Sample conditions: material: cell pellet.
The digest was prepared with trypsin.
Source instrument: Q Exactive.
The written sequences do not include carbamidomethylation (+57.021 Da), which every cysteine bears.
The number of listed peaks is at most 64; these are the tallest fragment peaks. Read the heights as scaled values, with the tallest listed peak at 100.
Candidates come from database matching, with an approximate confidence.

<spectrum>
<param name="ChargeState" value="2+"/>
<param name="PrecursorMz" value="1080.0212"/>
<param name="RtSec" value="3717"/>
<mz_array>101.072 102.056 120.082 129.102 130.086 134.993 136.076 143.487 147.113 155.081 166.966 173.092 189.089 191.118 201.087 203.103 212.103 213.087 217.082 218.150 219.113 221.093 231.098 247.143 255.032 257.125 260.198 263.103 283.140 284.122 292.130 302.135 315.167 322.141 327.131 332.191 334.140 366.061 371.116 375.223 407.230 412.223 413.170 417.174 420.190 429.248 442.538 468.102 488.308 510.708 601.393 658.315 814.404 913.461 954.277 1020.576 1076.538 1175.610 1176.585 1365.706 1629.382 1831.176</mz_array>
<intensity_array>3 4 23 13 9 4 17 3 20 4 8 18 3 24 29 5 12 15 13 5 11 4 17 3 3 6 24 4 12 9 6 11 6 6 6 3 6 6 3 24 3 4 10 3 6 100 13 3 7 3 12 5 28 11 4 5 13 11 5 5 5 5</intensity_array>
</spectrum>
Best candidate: AFDTDTGYIVYVGVNDPNAK (0.99)
Modified residues: none
Formula: C97H143N23O33
Precursor error: +2.8 ppm
Intensity explained: 57%
Cleavages seen: 10 of 19
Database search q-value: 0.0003
Measured neutral mass: 2158.028 Da
Peaks accounted for: {"immonium F": 120.082, "y1-H2O": 129.102, "y1-NH3": 130.086, "immonium Y": 136.076, "y1": 147.113, "internal DT-CO": 189.089, "a2": 191.118, "internal PN": 212.103, "internal DP": 213.087, "internal DT": 217.082, "y2": 218.150, "b2": 219.113, "internal GY": 221.093, "internal FD": 263.103, "internal PNA": 283.140, "y3-NH3": 315.167, "internal TGY": 322.141, "internal NDP": 327.131, "y3": 332.191, "b3": 334.140, "y4-NH3": 412.223, "b4-H2O": 417.174, "y4": 429.248, "y6": 658.315, "y8": 814.404, "y10": 1076.538, "y11": 1175.610}